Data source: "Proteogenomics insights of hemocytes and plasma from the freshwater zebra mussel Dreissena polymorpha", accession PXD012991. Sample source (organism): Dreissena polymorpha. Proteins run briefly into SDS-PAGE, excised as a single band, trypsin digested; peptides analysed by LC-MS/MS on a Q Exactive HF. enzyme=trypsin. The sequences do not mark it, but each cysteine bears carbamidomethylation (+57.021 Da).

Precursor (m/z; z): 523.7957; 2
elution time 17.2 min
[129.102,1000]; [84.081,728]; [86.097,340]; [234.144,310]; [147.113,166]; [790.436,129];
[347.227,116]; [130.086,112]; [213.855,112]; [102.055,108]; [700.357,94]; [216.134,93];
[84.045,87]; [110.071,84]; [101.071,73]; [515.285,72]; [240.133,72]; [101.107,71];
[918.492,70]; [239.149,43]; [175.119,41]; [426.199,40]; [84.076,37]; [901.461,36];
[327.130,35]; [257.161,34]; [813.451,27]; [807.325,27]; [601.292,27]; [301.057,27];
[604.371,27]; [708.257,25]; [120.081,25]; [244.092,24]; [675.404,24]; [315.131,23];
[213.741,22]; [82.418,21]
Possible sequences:
1) KQDAASVISK - very strong, 99%
Mods: none
Elemental formula: C44H79N13O16
Precursor mass error: +0.1 ppm
Intensity explained: 87%
Bonds covered: 8 of 9
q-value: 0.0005
From protein: MICAL-like protein 2 (DPMN_036625, A0A9D4RP17)
Location: 271-280
Organism: Dreissena polymorpha
Stretches of unproven order: A5-S6
Fragment ions:
[129.102,1000] = y1-H2O; [84.081,728] = imm. K-NH3; [86.097,340] = imm. L/I; [234.144,310] = y2; [147.113,166] = y1; [790.436,129] = y8;
[347.227,116] = y3; [130.086,112] = y1-NH3; [213.855,112] = unknown; [102.055,108] = unknown; [700.357,94] = b7; [216.134,93] = y2-H2O;
[84.045,87] = imm. Q-NH3; [110.071,84] = unknown; [101.071,73] = imm. Q; [515.285,72] = precursor-NH3^2+; [240.133,72] = b2-NH3; [101.107,71] = a1;
[918.492,70] = y9; [239.149,43] = b2-H2O; [175.119,41] = unknown; [426.199,40] = b4-NH3; [84.076,37] = unknown; [901.461,36] = y9-NH3;
[327.130,35] = unknown; [257.161,34] = b2; [813.451,27] = b8; [807.325,27] = unknown; [601.292,27] = b6; [301.057,27] = unknown;
[604.371,27] = y6; [708.257,25] = unknown; [120.081,25] = unknown; [244.092,24] = int. QD; [675.404,24] = y7; [315.131,23] = int. QDA;
[213.741,22] = unknown; [82.418,21] = unknown